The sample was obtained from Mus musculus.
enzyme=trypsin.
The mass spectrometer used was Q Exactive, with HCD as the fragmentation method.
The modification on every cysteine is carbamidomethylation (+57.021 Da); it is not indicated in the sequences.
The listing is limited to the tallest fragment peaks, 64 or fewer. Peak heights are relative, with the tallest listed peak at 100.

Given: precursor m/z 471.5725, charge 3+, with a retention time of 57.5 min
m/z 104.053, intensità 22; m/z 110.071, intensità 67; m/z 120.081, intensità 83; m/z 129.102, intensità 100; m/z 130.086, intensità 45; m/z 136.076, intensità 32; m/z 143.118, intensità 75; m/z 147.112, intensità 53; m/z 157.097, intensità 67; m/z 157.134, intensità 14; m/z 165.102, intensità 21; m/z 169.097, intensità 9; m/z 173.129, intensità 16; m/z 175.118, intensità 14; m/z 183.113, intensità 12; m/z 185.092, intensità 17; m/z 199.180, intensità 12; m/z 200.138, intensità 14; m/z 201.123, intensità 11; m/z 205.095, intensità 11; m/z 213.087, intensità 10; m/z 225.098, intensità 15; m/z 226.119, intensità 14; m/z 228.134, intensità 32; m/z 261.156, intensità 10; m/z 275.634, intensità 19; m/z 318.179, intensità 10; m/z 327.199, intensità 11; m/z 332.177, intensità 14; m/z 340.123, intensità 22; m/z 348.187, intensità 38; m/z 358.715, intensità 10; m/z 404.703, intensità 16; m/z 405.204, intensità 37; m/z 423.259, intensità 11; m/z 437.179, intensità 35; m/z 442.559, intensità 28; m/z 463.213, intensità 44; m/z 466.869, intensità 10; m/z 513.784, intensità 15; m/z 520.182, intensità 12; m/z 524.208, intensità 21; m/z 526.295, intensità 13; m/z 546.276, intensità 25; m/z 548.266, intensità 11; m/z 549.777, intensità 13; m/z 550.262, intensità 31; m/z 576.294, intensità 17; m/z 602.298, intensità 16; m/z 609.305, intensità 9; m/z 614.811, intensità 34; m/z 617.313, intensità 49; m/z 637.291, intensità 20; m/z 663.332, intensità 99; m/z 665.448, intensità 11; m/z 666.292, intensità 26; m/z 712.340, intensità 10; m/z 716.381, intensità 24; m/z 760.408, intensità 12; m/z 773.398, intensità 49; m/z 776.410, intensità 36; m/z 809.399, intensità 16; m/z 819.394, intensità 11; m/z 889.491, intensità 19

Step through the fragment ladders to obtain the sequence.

The precursor at m/z 471.5725 with charge 3+ has a neutral mass of 1411.696 Da.

y series, reading in from the C-terminus, initial value water plus a proton (19.018):
y1 147.112: +128.094 = K
y2 261.156: +114.044 = N
y3 348.187: +87.031 = S
y4 463.213: +115.026 = D
y5 576.294: +113.081 = L/I
y6 663.332: +87.038 = S
y7 776.410: +113.078 = L/I
y8 889.491: +113.081 = L/I
Final y -> MH+: 523.21 = a gap, not read here

With a proton (1.007) as the starting point, the b ladder from the N-terminus reads:
b2 185.092: +184.085 = a gap consistent with P + S
b(n) 524.208: +339.116 = a gap, not read here
b(n) 637.291: +113.083 = L/I

Partial sequence: [184.085][339.116]LLSLDSNK. L = Leu or Ile.

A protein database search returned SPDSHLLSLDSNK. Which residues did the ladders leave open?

184.085 = SP (calculated 184.085)
339.116 = DSH (calculated 339.118)
Whole peptide: calculated 1411.694 Da, measured 1411.696.

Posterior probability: 99%
Labelled peaks: y1-H2O = 129.102, y6 = 663.332, immonium H = 110.071, a2 = 157.097, y1 = 147.112, y1-NH3 = 130.086, y4 = 463.213, y3 = 348.187, y7 = 776.410, internal PDSH = 437.179, y11²⁺ = 614.811, internal PDSHL = 550.262, y12³⁺ = 442.559, internal DSH = 340.123, b5 = 524.208, b6 = 637.291, y8 = 889.491, b2 = 185.092, y5 = 576.294, y9²⁺ = 513.784, b8-H2O = 819.394, y2 = 261.156